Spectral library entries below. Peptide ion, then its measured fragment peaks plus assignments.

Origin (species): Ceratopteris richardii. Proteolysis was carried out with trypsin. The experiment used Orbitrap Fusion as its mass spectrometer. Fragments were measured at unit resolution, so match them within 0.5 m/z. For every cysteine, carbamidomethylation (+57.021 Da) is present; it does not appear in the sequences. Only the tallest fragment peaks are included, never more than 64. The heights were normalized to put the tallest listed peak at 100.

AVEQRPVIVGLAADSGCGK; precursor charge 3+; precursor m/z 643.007
(617.5,100) "b12++"
(581.9,57) "b11++"
(853.4,44) "b17-H2O++"
(694.2,35) "y7+"
(754.0,33) "b15++"
(623.3,30) "y6+"
(765.3,29) "y8+"
(854.3,29)
(634.0,28)
(624.3,20)
(862.4,20) "b17++"
(568.0,20)
(625.3,18)
(631.1,18)
(710.6,15) "b14++"
(695.3,15) "y7+ isotope"
(496.6,14) "b9++"
(525.5,14) "b10++"
(891.1,13) "b18++"
(432.2,13)
(603.4,12)
(333.2,11)
(634.9,11)
(421.2,11) "y4+"
(879.4,10) "y17++"
(795.2,9)
(618.4,9)
(512.2,8)
(532.1,8)
(878.3,8) "y9+"
(829.3,8)
(508.2,8) "y5+"
(404.3,8)
(628.3,7)
(755.0,7)
(518.6,7)
(992.7,7) "b9+"
(626.3,7)
(561.0,7)
(517.9,7) "y11++"
(513.3,7)
(935.4,6) "y10+"
(477.0,6)
(586.0,6)
(855.7,6)
(582.8,6)
(893.5,6) "b8+"
(585.2,6)
(786.5,6)
(616.4,6)
(894.8,5)
(433.2,5)
(422.2,5)
(745.1,5)
(633.0,5)
(608.5,5)
(785.4,5)
(530.4,5)
(447.0,5)
(459.2,5)
(532.9,5)
(612.4,5)
(536.4,5)
(790.1,5)
Est. probability: 99%

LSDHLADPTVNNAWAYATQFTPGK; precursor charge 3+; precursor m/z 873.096
(1159.2,100) "b21++"
(1150.3,35) "b21-H2O++"
(1108.7,26) "b20++"
(803.5,20) "b15++"
(674.8,16) "b13++"
(1099.9,15) "b20-NH3++ or b20-H2O++"
(1012.5,14) "y9+"
(1160.1,13)
(301.2,13) "y3+"
(855.5,12)
(1109.5,12)
(778.3,12) "y7+"
(1040.4,12)
(1083.6,11)
(1269.6,10) "y11+"
(1035.2,10) "b19++"
(849.4,10) "y8+ or b8+"
(920.2,10) "b17++"
(1151.1,9)
(767.7,8) "b14++"
(794.6,8)
(1026.4,8)
(861.0,8)
(861.9,8)
(675.4,8)
(785.5,8)
(854.6,7)
(802.3,7)
(779.3,7) "y7+ isotope"
(793.7,6)
(850.4,6)
(828.4,6)
(994.2,6)
(1085.8,6)
(1156.9,6)
(1044.7,6)
(965.4,6)
(858.1,6)
(752.4,5) "b7+"
(1270.5,5) "y11+ isotope"
(402.1,5) "y4+"
(759.0,5)
(1211.1,5)
(933.5,5)
(925.2,5)
(745.0,5)
(856.6,5)
(974.4,5)
(841.4,5)
(1013.5,5) "y9+ isotope"
(774.1,5)
(1136.6,5)
(971.4,5)
(842.4,4)
(920.9,4)
(839.8,4)
(781.6,4)
(1141.7,4)
(912.5,4)
(788.2,4)
(702.4,4)
(837.0,4)
(815.5,4)
(1065.5,4) "y10-H2O+"
Est. probability: 99%

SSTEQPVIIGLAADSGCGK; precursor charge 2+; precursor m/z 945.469
(1357.6,100) "y14+"
(935.4,84) "y10+"
(1358.7,82) "y14+ isotope"
(1048.5,58) "y11+"
(936.4,49)
(765.3,38) "y8+"
(1298.6,38)
(1049.5,36) "y11+ isotope"
(842.4,33) "b8+"
(1161.5,32) "y12+"
(1359.6,30)
(694.1,26) "y7+"
(928.2,23)
(1116.2,23)
(1162.5,22) "y12+ isotope"
(918.5,20)
(1125.6,16) "b11+"
(1050.5,15)
(1485.8,15) "y15+"
(1126.6,14) "b11+ isotope"
(533.1,13) "b5+"
(729.2,13) "b7+"
(766.4,13) "y8+ isotope"
(1197.6,13)
(937.5,13)
(927.4,12)
(1196.7,12) "b12+"
(843.4,12) "b8+ isotope"
(917.8,12)
(734.5,12)
(844.3,11)
(807.3,11)
(1149.4,11)
(824.3,11) "b8-H2O+"
(919.5,11)
(515.1,10) "b5-H2O+"
(1163.5,10)
(1061.2,10)
(878.5,10) "y9+"
(508.1,9) "y5+"
(849.4,9)
(1160.5,9)
(894.1,9)
(695.3,9) "y7+ isotope"
(1062.3,9)
(920.5,9)
(1072.7,9)
(1267.6,8) "b13+"
(1486.8,8) "y15+ isotope"
(724.1,8)
(879.4,8)
(913.4,8)
(1382.7,8) "b14+"
(1260.8,8)
(872.7,8)
(909.9,8)
(912.8,8)
(882.2,8)
(806.5,8)
(1024.8,7)
(1107.6,7) "b11-H2O+"
(897.0,7)
(905.7,7)
(743.6,6) "y15++"
Est. probability: 99%

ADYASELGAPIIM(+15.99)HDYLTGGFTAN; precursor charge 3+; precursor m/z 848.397
(1206.2,100) "b23++"
(798.7,59)
(833.3,43) "y15++"
(1170.7,41) "b22++"
(1207.0,39)
(1120.2,38) "b21++"
(1197.2,35) "b23-H2O++"
(897.6,30) "y17++"
(807.4,29) "b8+"
(878.4,27) "b9+"
(809.4,24)
(830.5,23)
(750.3,21) "b7+"
(1161.7,20)
(989.6,20) "b18++"
(756.6,20)
(834.0,19)
(790.5,19)
(774.9,17)
(965.4,17)
(938.9,17) "b17++"
(732.1,16)
(743.9,16)
(954.2,15) "y18++"
(692.3,14)
(1018.2,14) "b19++"
(837.0,13)
(1121.0,13)
(869.1,13) "y16++"
(667.2,12) "y7+"
(1054.3,12)
(1171.5,12)
(940.0,12)
(987.5,12)
(823.2,12)
(808.4,11) "b8+ isotope"
(879.4,11) "b9+ isotope"
(831.3,11)
(1046.7,11) "b20++"
(835.1,11)
(822.3,11)
(898.5,11)
(691.6,11)
(1005.5,10)
(791.3,10)
(758.8,10)
(1097.6,10) "y21++"
(828.0,10)
(1214.5,10)
(728.5,10) "y13++"
(1084.1,10)
(1157.7,9)
(825.9,9)
(1198.1,9)
(826.8,9)
(784.5,9)
(751.2,9) "b7+ isotope"
(1414.8,9)
(838.5,9)
(889.0,9)
(786.4,9)
(825.1,8)
(780.2,8) "y8+"
(769.5,8)
Est. probability: 98%